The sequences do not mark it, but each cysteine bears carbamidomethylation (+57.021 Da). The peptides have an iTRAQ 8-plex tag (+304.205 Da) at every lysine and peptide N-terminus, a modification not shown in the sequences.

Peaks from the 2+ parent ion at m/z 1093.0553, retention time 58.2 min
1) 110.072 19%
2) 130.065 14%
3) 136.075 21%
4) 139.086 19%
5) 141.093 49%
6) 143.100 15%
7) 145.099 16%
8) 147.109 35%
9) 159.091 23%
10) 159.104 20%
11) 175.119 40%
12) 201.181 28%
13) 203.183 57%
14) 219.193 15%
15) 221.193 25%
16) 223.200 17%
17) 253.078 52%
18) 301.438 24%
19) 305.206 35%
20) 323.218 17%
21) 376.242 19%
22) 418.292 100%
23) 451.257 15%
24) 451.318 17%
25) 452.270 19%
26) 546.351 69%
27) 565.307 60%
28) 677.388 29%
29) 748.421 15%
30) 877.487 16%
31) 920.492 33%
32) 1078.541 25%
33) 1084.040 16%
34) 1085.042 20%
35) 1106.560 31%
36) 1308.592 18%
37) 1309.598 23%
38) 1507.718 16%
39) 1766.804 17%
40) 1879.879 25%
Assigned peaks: 175.12 [y_1+], 451.26 [y_3+], 565.31 [y_4+], 920.49 [y_7+], 1106.56 [y_9+], 1308.59 [y_11+], 1507.72 [y_13+], 1766.80 [y_15+], 418.29 [b_1+], 546.35 [b_2+], 677.39 [b_3+], 748.42 [b_4+], 1078.54 [b_7+], 1084.04 [prec-NH3++], 136.08 [immonium Y], 1309.60 [y_11+ isotope]
Proposed peptide: LQMAQSDAN(+0.98)QINNLYR as its M+1 isotope - 0.90
Elemental formula: C85[13C]7H150N27[15N]O31S
Intensity explained: 47%
Backbone bonds with an ion: 10 of 15
Observed mass: 2184.096 Da (M+1 peak)

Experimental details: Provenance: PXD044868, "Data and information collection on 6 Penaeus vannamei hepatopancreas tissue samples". The sample is from Penaeus vannamei. Experimental condition: material: hepatopancreas; treatment: white spot syndrome virus infection; time: 12 h post infection. The proteins had been digested by trypsin. The instrument in this experiment was Q Exactive HF.